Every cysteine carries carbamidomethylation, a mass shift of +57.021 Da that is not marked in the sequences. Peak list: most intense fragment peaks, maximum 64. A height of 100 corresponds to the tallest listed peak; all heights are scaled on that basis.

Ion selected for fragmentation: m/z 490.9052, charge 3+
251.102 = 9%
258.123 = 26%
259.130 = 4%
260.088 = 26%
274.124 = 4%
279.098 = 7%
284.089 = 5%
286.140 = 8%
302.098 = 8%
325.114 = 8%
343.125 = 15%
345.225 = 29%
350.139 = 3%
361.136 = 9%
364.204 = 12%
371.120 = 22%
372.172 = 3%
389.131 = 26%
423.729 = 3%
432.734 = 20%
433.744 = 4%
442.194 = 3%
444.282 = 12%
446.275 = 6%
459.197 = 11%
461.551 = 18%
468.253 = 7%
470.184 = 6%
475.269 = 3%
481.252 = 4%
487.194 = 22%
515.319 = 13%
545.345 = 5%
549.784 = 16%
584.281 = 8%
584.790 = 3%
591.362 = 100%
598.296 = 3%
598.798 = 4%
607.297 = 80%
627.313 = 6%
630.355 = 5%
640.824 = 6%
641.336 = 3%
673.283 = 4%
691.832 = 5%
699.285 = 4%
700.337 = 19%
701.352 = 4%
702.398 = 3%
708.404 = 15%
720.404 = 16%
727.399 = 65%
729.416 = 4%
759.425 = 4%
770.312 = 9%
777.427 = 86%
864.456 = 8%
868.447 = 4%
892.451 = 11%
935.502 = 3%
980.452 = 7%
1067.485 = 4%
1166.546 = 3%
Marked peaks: 444.28 -> y4; 515.32 -> y5; 727.40 -> y7; 364.20 -> y7++; 864.46 -> y8; 432.73 -> y8++; 935.50 -> y9; 468.25 -> y9++; 549.78 -> y10++; 607.30 -> y11++; 700.34 -> y12++; 258.12 -> b2; 423.73 -> y8-H2O++; 598.30 -> y11-H2O++; 487.19 -> internal-DYAH
Plausible peptides:
* AWDYAHPDAPLSK	99%
Chemical formula: C68H95N17O20
Calculated monoisotopic mass: 1469.6939 Da
Precursor mass error: -0.1 ppm
Matched intensity: 36%
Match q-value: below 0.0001
Source protein: Heat shock protein 70 family protein (MXAN_5323, Q1D1K0)
Protein positions: 140-152
Organism: Myxococcus xanthus
Order not shown by the fragments: P7-D8, P10-K13
Further peaks fit a co-eluting peptide: SDGEVFLGR, 2+, precursor 490.25. Ions: 260.09 -> b3; 345.23 -> y3; 389.13 -> b4; 591.36 -> y5; 720.40 -> y6; 777.43 -> y7; 892.45 -> y8

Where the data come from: Biological source: Myxococcus xanthus DK 1622. The study asks how the phosphorylated single-domain response regulator EpsW activates exopolysaccharide biosynthesis in Myxococcus xanthus. It compares whole-cell proteomes of an epsW deletion mutant and wild type, and uses MiniTurbo proximity labelling (mTurbo-EpsW versus an sfGFP-mTurbo control) in wild type, difE and difD difG mutant backgrounds to find EpsW interaction partners. Experimental condition: strain: DK1622 background; material: cells. Digestion: trypsin. MS2 spectra: HCD, acquired on Orbitrap Exploris 480.